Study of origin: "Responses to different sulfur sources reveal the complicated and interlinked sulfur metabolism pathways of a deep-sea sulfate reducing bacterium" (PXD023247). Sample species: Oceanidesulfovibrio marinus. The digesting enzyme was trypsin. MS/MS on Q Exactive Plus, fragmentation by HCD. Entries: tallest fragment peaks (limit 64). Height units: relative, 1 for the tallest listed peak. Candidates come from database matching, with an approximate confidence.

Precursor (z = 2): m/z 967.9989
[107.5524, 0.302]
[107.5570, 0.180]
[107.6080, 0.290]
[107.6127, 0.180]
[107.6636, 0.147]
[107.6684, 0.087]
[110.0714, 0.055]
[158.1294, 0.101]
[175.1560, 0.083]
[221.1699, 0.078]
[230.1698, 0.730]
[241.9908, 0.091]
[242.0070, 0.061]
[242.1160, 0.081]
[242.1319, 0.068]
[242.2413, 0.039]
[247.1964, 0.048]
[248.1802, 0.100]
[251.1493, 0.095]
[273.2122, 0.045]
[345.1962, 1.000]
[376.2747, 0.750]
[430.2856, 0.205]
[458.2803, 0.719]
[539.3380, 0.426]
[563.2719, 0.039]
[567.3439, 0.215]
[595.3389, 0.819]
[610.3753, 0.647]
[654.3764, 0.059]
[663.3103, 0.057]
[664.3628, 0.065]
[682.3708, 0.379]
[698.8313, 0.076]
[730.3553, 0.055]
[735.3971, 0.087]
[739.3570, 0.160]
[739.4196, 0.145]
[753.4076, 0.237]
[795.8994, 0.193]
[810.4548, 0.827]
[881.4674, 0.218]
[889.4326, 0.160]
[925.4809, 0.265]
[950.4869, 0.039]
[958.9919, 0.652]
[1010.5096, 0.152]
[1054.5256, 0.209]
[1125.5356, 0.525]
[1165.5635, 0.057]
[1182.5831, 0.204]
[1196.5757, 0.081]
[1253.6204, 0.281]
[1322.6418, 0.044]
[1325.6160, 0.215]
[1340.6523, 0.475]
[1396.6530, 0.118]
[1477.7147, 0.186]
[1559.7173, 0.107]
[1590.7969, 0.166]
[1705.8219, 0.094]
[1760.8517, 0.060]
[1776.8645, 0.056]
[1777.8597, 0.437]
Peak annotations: 376.2747 -> y1 | 539.3380 -> y2 | 610.3753 -> y3 | 739.4196 -> y4 | 810.4548 -> y5 | 925.4809 -> y6 | 1054.5256 -> y7 | 1182.5831 -> y8 | 1253.6204 -> y9 | 1340.6523 -> y10 | 1477.7147 -> y11 | 739.3570 -> y11++ | 1590.7969 -> y12 | 795.8994 -> y12++ | 345.1962 -> b1 | 458.2803 -> b2 | 595.3389 -> b3 | 682.3708 -> b4 | 753.4076 -> b5 | 881.4674 -> b6 | 1010.5096 -> b7 | 1125.5356 -> b8 | 563.2719 -> b8++ | 1196.5757 -> b9 | 1325.6160 -> b10 | 663.3103 -> b10++ | 1396.6530 -> b11 | 698.8313 -> b11++ | 1559.7173 -> b12 | 1165.5635 -> y8-NH3 | 1322.6418 -> y10-H2O | 730.3553 -> y11-H2O++ | 664.3628 -> b4-H2O | 735.3971 -> b5-H2O | 430.2856 -> a2 | 567.3439 -> a3 | 654.3764 -> a4 | 958.9919 -> parent-H2O++ | 251.1493 -> int. LH | 110.0714 -> immonium H | 230.1698 -> tag ion
Best match: (+229.16)-DLHSAQEDAEAYK(+229.16) (confidence 99%)
Mods: a TMT 6/10/11-plex tag on the N-terminus and a TMT 6/10/11-plex tag on K13 | Monoisotopic mass: 1933.9787 Da | Precursor mass error: +2.3 ppm | Intensity explained: 81% | Bond coverage: 12 of 12 | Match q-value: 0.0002 | Measured neutral mass: 1933.983 Da | Order taken from the database: none